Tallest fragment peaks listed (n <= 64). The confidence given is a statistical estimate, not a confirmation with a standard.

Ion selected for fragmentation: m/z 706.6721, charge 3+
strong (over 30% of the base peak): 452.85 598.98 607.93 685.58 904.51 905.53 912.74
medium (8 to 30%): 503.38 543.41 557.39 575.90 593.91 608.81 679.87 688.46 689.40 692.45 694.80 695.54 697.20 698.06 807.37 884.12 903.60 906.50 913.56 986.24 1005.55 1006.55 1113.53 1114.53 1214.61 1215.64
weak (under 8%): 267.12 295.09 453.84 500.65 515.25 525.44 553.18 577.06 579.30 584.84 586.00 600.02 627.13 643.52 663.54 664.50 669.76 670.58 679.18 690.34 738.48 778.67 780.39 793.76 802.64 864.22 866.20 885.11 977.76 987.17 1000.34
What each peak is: 267.12 is a2 | 295.09 is b2 | 452.85 is y8++ | 503.38 is y9++ | 515.25 is b4 | 557.39 is b9++ | 598.98 is b10-H2O++ | 607.93 is b10++ | 692.45 is y6 | 738.48 is y13++ | 780.39 is b6 | 802.64 is y14++ | 807.37 is y7 | 884.12 is y15++ | 903.60 is y16-H2O++ | 904.51 is y8 | 905.53 is y8 iso1 | 912.74 is y16++ | 986.24 is y17++ | 1000.34 is b8 | 1005.55 is y9 | 1006.55 is y9 iso1 | 1113.53 is b9 | 1114.53 is b9 iso1 | 1214.61 is b10 | 1215.64 is b10 iso1
Likeliest peptide: M(+15.99)FGYQHYGITPDIM(+15.99)TLAK, probability 99%
Mods: oxidation on M1 and oxidation on M14 | Formula: C96H144N22O28S2 | Precursor mass error: -0.8 ppm | Matched intensity: 62% | Cleavages seen: 11 of 17 | Neutral mass: 2116.994 Da | Order not shown by the fragments: Y7-G8, I13-K18

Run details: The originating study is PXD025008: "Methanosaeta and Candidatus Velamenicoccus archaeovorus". Sample details: run type: fraction series; organism: Methanosaeta and Candidatus Velamenicoccus archaeovorus (enrichment culture); material: cells; medium: methanogenic medium with limonene as carbon source; extract: 10 000 S pellet (10kS cells); fraction: gel slice 01. Protease: trypsin. Recorded with CID fragmentation (instrument: LTQ Orbitrap Velos). Fragments were measured at unit resolution, so match them within 0.5 m/z.